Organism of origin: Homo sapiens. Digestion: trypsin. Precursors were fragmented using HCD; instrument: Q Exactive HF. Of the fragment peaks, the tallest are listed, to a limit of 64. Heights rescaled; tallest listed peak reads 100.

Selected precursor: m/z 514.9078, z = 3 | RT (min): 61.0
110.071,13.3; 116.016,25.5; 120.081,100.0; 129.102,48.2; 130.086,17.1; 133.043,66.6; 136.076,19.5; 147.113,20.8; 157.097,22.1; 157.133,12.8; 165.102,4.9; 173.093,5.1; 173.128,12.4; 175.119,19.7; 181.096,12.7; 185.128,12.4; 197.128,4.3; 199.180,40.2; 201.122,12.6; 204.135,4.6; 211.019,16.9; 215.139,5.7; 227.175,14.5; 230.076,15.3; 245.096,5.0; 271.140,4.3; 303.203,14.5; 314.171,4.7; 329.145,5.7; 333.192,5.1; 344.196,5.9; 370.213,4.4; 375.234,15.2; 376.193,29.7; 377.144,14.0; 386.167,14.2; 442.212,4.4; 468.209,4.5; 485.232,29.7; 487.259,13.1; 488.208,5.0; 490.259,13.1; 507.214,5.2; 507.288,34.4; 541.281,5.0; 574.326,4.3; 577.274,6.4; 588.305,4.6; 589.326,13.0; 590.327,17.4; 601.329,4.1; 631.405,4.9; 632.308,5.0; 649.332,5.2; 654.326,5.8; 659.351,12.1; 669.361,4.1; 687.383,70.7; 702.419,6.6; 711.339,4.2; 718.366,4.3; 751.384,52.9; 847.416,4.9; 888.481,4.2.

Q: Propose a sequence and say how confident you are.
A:
1) VGVNDFC[Carbamidomethyl]PM[Oxidation]GFGVK [99%]

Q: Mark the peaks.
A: {"F immonium": 120.081, "y7-CH4SO": 687.383, "C(cam) immonium": 133.043, "y7": 751.384, "a2": 129.102, "y5": 507.288, "b5": 485.232, "y7++": 376.193, "b2": 157.097, "y1": 147.113, "y6-CH4SO": 590.327, "y1-NH3": 130.086, "internal-ND": 230.076, "y3": 303.203, "internal-GVND": 386.167, "internal-NDF": 377.144, "y5-NH3": 490.259, "y7-CH4SO++": 344.196, "y6": 654.326, "internal-VND": 329.145, "internal-PM[Oxidation]": 245.096, "b6": 632.308, "y8-CH4SO": 847.416, "b5-NH3": 468.209, "b4": 370.213, "internal-GVN": 271.140}

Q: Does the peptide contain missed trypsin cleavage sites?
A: Zero missed sites.

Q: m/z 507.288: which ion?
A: m/z 507.288: y5, the last 5 residues (GFGVK), charge 1+.

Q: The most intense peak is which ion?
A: You are looking at F immonium at m/z 120.081, which corresponds to the immonium ion of phenylalanine.